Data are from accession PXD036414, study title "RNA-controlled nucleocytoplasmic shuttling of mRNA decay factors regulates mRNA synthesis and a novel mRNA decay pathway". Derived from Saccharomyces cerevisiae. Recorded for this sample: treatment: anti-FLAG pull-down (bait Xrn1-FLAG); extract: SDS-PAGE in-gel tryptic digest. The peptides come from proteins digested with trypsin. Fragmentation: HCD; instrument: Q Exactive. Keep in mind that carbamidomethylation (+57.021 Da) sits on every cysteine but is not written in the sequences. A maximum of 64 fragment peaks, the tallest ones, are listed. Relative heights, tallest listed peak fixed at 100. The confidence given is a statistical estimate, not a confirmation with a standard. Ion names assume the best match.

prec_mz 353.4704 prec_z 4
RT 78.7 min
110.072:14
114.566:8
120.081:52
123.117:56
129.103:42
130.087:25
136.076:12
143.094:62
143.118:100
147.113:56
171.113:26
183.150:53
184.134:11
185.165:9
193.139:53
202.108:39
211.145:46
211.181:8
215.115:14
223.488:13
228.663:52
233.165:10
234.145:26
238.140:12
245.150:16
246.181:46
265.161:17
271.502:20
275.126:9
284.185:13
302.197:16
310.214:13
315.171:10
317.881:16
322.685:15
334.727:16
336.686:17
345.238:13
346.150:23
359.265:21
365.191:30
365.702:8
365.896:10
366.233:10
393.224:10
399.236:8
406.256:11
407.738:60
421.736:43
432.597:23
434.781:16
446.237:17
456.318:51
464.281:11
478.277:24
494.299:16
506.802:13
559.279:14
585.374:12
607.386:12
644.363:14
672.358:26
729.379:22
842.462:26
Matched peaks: 143.12 -> a2+, 147.11 -> y1+, 228.66 -> y4++, 456.32 -> y4+, 246.18 -> y2+, 421.74 -> b9++, 129.10 -> y1-H2O+, 365.19 -> b8++, 171.11 -> b2+, 842.46 -> b9+, 672.36 -> b7+, 130.09 -> y1-NH3+, 478.28 -> b5+, 729.38 -> b8+, 359.27 -> y3+, 336.69 -> b7++, 644.36 -> a7+, 110.07 -> imm. H, 310.21 -> internal PIV
What it could be: {"GIAVHHGGLLPIVK": "very high, 99%"}
Precursor mass error: +1.3 ppm
Intensity explained: 41%
Bond coverage: 9 of 13
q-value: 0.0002
Protein match: Antiviral helicase SKI2 (SKI2, P35207)
Location: 691-704
Protein's organism: Saccharomyces cerevisiae